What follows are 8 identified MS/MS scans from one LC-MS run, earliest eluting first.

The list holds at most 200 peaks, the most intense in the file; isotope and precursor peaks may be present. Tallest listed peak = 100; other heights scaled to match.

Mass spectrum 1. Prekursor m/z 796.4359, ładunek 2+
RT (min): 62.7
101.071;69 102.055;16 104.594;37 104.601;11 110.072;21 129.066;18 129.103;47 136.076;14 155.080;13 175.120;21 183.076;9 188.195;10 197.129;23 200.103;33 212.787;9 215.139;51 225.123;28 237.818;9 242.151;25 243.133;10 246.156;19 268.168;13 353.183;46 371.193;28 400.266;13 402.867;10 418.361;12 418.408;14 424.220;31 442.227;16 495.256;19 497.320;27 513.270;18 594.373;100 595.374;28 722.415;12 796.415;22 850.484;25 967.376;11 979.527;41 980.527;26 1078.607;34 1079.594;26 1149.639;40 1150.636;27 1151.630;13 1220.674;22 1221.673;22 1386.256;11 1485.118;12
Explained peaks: 400.27: y3, 497.32: y4, 594.37: y5, 850.48: y7, 979.53: y8, 1078.61: y9, 1149.64: y10, 1220.67: y11, 243.13: b2, 371.19: b3, 442.23: b4, 513.27: b5, 129.10: y1-18, 722.42: y13-18^2, 225.12: b2-18, 353.18: b3-18, 424.22: b4-18, 495.26: b5-18, 102.06: a1, 215.14: a2, 200.10: int QA, 242.15: int LQ, 101.07: imm Q, 595.37: y5 13C, 980.53: y8 13C, 1150.64: y10 13C, 1151.63: y10 13C2, 1221.67: y11 13C
Sequences that fit: {"ELQAAVEQQPPPRK via the M+1 peak": 0.99}
Theoretical neutral mass: 1589.8526 Da; Explained intensity: 72%; Precursor neutral mass: 1590.857 Da (M+1 peak)

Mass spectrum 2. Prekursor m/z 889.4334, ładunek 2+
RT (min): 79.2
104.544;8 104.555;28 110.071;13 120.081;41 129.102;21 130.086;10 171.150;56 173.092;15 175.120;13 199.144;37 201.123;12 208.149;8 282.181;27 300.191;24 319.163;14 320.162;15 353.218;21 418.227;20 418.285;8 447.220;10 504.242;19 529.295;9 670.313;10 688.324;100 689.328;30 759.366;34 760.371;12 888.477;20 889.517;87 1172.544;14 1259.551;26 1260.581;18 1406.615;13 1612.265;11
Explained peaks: 319.16: y3, 447.22: y4, 504.24: y5, 688.32: y7, 759.37: y8, 1172.54: y12, 1259.55: y13, 1406.62: y14, 199.14: b2, 300.19: b3, 129.10: y1-18, 130.09: y1-17, 670.31: y7-18, 282.18: b3-18, 353.22: b4-18, 171.15: a2, 173.09: int TA, 201.12: int VT, 320.16: int TAF, 120.08: imm F, 689.33: y7 13C, 760.37: y8 13C
Sequences that fit: {"VVTAFSGNNQAPSGQGDK via the M+1 peak": 0.99}
Theoretical neutral mass: 1775.8438 Da; Explained intensity: 70%; Precursor neutral mass: 1776.852 Da (M+1 peak)

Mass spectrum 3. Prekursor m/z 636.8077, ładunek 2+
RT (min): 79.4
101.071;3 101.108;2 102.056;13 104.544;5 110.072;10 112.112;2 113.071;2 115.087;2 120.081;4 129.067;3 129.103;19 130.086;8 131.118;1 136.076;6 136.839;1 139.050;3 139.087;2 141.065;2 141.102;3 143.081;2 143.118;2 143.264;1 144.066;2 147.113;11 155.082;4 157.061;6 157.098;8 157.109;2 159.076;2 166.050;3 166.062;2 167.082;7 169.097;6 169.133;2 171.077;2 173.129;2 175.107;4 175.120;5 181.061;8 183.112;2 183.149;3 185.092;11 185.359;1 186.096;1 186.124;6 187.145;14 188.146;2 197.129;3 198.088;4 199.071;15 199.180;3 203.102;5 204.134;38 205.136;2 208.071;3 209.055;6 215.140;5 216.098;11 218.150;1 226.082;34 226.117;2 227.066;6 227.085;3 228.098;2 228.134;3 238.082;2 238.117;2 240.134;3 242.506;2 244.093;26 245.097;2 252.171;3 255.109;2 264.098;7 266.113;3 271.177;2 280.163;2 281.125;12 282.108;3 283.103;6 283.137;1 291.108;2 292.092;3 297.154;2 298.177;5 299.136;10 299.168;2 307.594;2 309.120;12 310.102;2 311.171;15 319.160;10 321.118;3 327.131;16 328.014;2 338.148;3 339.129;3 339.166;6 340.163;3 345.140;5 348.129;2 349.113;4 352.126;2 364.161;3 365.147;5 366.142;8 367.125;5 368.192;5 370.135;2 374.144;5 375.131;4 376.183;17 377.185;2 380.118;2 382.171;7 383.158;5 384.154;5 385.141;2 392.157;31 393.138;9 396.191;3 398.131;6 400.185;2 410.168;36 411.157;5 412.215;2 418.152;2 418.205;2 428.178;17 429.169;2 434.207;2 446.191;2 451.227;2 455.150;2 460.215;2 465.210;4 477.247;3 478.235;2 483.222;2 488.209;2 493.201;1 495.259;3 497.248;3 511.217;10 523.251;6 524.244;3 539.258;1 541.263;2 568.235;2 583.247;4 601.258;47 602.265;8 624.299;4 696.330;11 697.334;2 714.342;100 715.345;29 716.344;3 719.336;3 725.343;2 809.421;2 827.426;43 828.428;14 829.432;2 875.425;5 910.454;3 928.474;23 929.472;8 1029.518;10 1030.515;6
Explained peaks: 147.11: y1, 204.13: y2, 319.16: y3, 376.18: y4, 601.26: y7, 714.34: y8, 827.43: y9, 928.47: y10, 1029.52: y11, 244.09: b2, 345.14: b3, 446.19: b4, 129.10: y1-18, 130.09: y1-17, 186.12: y2-18, 583.25: y7-18, 696.33: y8-18, 809.42: y9-18, 226.08: b2-18, 227.07: b2-17, 327.13: b3-18, 428.18: b4-18, 541.26: b5-18, 102.06: a1, 216.10: a2, 101.07: int GA-28, 129.07: int GA, 175.11: int TT-28, 185.09: int TT-18, 187.15: int TI-28, 197.13: int TI-18, 203.10: int TT, 215.14: int TI, 283.10: int D[Dehydrated]GAG, 339.17: int ID[Dehydrated]GA, 101.11: imm K, 186.10: int TT-18 13C, 188.15: int TI-28 13C, 205.14: y2 13C, 227.09: b2-18 13C, 245.10: b2 13C, 377.19: y4 13C, 602.27: y7 13C, 697.33: y8-18 13C, 715.35: y8 13C, 716.34: y8 13C2, 828.43: y9 13C, 829.43: y9 13C2, 929.47: y10 13C, 1030.52: y11 13C
Sequences that fit: {"ENTTIID[Dehydrated]GAGDGK": 0.85}
Theoretical neutral mass: 1271.5994 Da; Precursor mass error: +1.2 ppm; Explained intensity: 56%; Precursor neutral mass: 1271.601 Da

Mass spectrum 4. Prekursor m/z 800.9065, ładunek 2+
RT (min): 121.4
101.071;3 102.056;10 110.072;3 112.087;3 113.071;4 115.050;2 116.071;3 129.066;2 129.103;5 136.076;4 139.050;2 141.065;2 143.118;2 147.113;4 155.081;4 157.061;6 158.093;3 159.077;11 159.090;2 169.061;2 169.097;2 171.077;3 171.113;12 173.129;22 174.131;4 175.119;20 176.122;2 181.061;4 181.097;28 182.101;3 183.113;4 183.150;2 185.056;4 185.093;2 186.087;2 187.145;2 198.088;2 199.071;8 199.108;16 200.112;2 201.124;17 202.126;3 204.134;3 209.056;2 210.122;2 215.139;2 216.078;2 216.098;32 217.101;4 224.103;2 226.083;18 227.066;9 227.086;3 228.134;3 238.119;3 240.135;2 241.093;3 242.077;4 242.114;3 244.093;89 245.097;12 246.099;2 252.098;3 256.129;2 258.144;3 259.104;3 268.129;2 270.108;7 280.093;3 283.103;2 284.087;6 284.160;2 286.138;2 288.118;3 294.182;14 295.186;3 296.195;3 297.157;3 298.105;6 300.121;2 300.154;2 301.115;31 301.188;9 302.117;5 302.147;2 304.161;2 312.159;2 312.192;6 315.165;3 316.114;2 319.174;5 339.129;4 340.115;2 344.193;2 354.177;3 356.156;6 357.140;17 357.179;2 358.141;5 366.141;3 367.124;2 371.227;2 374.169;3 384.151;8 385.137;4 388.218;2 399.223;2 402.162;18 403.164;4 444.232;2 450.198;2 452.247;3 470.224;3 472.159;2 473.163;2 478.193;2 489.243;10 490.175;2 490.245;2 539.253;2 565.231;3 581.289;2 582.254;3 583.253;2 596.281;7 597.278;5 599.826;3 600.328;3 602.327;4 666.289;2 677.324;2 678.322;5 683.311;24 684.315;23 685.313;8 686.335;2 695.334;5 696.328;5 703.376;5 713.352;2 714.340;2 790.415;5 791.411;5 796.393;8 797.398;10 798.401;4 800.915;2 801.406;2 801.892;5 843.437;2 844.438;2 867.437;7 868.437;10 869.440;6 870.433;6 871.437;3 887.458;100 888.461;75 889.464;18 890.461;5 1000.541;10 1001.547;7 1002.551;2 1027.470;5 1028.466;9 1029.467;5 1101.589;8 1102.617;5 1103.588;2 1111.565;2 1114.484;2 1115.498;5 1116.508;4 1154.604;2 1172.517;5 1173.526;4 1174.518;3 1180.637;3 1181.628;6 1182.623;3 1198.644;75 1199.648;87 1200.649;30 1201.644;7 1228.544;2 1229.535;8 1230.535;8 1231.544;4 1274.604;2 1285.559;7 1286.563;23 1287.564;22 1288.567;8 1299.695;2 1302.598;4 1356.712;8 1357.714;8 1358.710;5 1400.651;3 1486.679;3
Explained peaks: 175.12: y1, 304.16: y2, 489.24: y4, 602.33: y5, 703.38: y6, 887.46: y8, 444.23: y8^2, 1000.54: y9, 1101.59: y10, 1198.64: y11, 599.83: y11^2, 1299.70: y12, 1356.71: y13, 244.09: b2, 301.12: b3, 402.16: b4, 713.35: b7, 1111.57: b11, 158.09: y1-17, 870.43: y8-17, 1180.64: y11-18, 1181.63: y11-17, 226.08: b2-18, 227.07: b2-17, 283.10: b3-18, 284.09: b3-17, 384.15: b4-18, 385.14: b4-17, 582.25: b6-18, 695.33: b7-18, 696.33: b7-17, 216.10: a2, 374.17: a4, 141.07: int GT-18, 143.12: int IG-28, 159.08: int GT, 171.11: int IG, 181.10: int TP-18, 185.09: int PS, 186.09: int GQ, 187.15: int TL-28, 199.11: int TP, 215.14: int TL, 238.12: int GTP-18, 256.13: int GTP, 268.13: int PST-18, 270.11: int EGT-18, 286.14: int PST, 288.12: int EGT, 294.18: int PTL-18, 300.15: int TPT, 312.19: int PTL, 357.18: int GTPT, 399.22: int TLPS, 101.07: imm Q, 102.06: imm E, 112.09: imm R-17, 176.12: y1 13C, 182.10: int TP-18 13C, 200.11: int TP 13C, 217.10: a2 13C, 227.09: b2-18 13C, 245.10: b2 13C, 246.10: b2 13C2, 295.19: int PTL-18 13C, 302.12: b3 13C, 403.16: b4 13C, 490.25: y4 13C, 583.25: b6-18 13C, 600.33: y11^2 13C, 871.44: y8-17 13C, 888.46: y8 13C, 889.46: y8 13C2, 890.46: y8 13C3, 1001.55: y9 13C, 1002.55: y9 13C2, 1182.62: y11-17 13C, 1199.65: y11 13C, 1200.65: y11 13C2, 1201.64: y11 13C3, 1357.71: y13 13C, 1358.71: y13 13C2
Sequences that fit: {"NEGTPTLPSTIGQER via the M+1 peak": 0.99}
Theoretical neutral mass: 1598.7900 Da; Explained intensity: 63%; Precursor neutral mass: 1599.798 Da (M+1 peak)

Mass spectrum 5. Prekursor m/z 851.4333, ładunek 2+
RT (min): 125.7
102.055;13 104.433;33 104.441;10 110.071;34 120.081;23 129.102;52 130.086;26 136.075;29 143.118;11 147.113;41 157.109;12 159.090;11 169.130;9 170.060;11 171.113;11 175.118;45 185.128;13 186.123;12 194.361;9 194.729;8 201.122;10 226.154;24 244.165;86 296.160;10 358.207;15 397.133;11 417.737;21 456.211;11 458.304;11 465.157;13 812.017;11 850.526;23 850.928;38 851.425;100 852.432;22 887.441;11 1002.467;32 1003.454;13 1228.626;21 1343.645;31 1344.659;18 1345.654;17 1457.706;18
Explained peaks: 147.11: y1, 244.17: y2, 358.21: y3, 887.44: b7, 1002.47: b8, 1228.63: b10, 1343.65: b11, 1457.71: b12, 129.10: y1-18, 130.09: y1-17, 226.15: y2-18, 456.21: y4-17, 850.93: p^2, 136.08: imm Y, 851.43: p^2 13C, 1344.66: b11 13C, 1345.65: b11 13C2
Sequences that fit: {"RNPYLQDDLLDNPK via the M+1 peak": 0.90}
Theoretical neutral mass: 1699.8529 Da; Explained intensity: 58%; Precursor neutral mass: 1700.852 Da (M+1 peak)

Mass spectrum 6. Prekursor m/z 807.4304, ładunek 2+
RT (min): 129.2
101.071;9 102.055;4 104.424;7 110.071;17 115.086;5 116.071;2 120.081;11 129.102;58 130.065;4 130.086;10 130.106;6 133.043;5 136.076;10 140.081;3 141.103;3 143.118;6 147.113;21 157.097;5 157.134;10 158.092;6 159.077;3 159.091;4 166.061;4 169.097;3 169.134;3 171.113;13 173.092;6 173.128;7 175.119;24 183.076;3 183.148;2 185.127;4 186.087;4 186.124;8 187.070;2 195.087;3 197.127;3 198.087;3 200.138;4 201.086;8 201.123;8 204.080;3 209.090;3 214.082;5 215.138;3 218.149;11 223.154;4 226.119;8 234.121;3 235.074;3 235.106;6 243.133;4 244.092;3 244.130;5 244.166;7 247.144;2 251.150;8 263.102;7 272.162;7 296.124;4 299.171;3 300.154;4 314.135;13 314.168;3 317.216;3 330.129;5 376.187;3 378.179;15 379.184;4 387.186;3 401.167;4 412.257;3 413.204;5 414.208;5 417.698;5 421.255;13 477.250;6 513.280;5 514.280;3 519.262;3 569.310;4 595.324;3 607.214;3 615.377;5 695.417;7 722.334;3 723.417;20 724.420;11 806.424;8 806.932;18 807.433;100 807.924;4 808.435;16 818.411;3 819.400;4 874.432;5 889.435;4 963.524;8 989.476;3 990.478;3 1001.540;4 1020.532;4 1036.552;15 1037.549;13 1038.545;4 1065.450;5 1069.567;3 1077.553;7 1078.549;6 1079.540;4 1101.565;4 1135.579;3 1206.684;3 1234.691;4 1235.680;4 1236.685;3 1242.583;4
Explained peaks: 147.11: y1, 218.15: y2, 378.18: y3, 477.25: y4, 889.44: y8, 414.21: b4, 513.28: b5, 723.42: b7, 1036.55: b10, 1234.69: b12, 129.10: y1-18, 130.09: y1-17, 200.14: y2-18, 201.12: y2-17, 695.42: a7, 1206.68: a12, 102.06: imm E, 133.04: imm C(cam), 130.11: y1-18 13C, 379.18: y3 13C, 514.28: b5 13C, 724.42: b7 13C, 1037.55: b10 13C, 1038.55: b10 13C2
Sequences that fit: {"RGAEVPIPTDVVC[Carbamidomethyl]AK via the M+2 peak": 0.99}
Theoretical neutral mass: 1610.8450 Da; Explained intensity: 29%; Precursor neutral mass: 1612.846 Da (M+2 peak)

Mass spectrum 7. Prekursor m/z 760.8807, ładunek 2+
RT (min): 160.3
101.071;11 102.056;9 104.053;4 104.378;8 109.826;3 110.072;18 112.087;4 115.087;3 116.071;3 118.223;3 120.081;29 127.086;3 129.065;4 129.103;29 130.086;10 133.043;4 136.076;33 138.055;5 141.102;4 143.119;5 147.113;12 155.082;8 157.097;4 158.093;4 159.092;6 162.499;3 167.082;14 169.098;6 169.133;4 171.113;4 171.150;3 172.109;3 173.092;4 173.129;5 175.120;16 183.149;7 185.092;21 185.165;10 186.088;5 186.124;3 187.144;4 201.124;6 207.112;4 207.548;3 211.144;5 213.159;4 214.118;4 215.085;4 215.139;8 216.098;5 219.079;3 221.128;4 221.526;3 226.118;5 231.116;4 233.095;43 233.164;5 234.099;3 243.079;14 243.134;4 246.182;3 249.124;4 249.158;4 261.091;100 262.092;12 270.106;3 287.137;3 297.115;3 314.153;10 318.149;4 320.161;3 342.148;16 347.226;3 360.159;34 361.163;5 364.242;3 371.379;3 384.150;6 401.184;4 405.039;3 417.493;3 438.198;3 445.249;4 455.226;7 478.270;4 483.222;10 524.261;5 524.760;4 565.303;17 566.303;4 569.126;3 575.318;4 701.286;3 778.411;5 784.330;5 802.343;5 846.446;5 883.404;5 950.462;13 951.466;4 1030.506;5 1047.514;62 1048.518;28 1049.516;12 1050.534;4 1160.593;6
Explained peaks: 147.11: y1, 246.18: y2, 347.23: y3, 478.27: y4, 565.30: y5, 778.41: y7, 950.46: y9, 1047.51: y10, 524.26: y10^2, 1160.59: y11, 261.09: b2, 360.16: b3, 129.10: y1-18, 130.09: y1-17, 243.08: b2-18, 342.15: b3-18, 102.06: a1, 233.10: a2, 127.09: int PG-28, 155.08: int PG, 173.13: int TV-28, 183.15: int LP-28, 185.17: int VL-28, 186.12: int NV-28, 201.12: int TV, 211.14: int LP, 213.16: int VL, 214.12: int NV, 219.08: int SM, 231.12: int MV, 270.11: int PGD, 318.15: int VSM, 384.15: int PGDN, 483.22: int PGDNV, 104.05: imm M, 234.10: a2 13C, 262.09: b2 13C, 361.16: b3 13C, 524.76: y10^2 13C, 566.30: y5 13C, 951.47: y9 13C, 1048.52: y10 13C, 1049.52: y10 13C2
Sequences that fit: {"EMVLPGDNVSMTVK via the M+1 peak": 0.99}
Theoretical neutral mass: 1518.7422 Da; Explained intensity: 59%; Precursor neutral mass: 1519.747 Da (M+1 peak)

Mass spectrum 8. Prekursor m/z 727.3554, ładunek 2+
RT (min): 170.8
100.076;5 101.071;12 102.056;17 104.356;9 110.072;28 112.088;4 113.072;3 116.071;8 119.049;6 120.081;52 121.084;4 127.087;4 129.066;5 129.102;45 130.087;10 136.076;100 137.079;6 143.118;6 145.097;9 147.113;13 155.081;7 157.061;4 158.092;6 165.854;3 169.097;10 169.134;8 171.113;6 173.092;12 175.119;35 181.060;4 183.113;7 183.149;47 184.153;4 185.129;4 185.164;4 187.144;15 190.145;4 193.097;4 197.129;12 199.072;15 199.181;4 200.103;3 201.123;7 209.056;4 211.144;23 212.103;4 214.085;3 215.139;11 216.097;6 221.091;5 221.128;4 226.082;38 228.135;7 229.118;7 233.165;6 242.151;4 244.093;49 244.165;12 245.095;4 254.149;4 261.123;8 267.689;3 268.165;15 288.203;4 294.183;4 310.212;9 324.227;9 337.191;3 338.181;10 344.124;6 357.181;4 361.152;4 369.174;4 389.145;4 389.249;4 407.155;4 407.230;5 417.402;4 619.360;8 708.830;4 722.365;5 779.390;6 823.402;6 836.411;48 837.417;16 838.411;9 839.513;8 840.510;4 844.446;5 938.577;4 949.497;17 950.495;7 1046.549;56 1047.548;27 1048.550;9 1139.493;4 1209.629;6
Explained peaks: 175.12: y1, 288.20: y2, 389.25: y3, 619.36: y5, 779.39: y6, 836.41: y7, 949.50: y8, 1046.55: y9, 244.09: b2, 407.16: b3, 158.09: y1-17, 226.08: b2-18, 389.15: b3-18, 102.06: a1, 216.10: a2, 268.17: int PIG, 112.09: imm R-17, 136.08: imm Y, 137.08: imm Y 13C, 245.10: b2 13C, 837.42: y7 13C, 950.50: y8 13C, 1047.55: y9 13C, 1048.55: y9 13C2
Sequences that fit: {"ENYPIGC[Carbamidomethyl]MVTLR via the M+1 peak": 0.99}
Theoretical neutral mass: 1451.6901 Da; Explained intensity: 44%; Precursor neutral mass: 1452.696 Da (M+1 peak)

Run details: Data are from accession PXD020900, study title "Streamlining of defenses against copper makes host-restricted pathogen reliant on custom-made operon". Sample origin: Bordetella bronchiseptica. The study examines how Bordetella species cope with copper excess. Bacteria grown in Stainer-Scholte medium with or without 2 mM CuSO4 were analysed by shotgun proteomics of soluble and insoluble fractions to find copper-induced proteins. Sample conditions: material: cells; medium: Stainer-Scholte medium. Proteolytic enzyme: trypsin. Instrument = Q Exactive.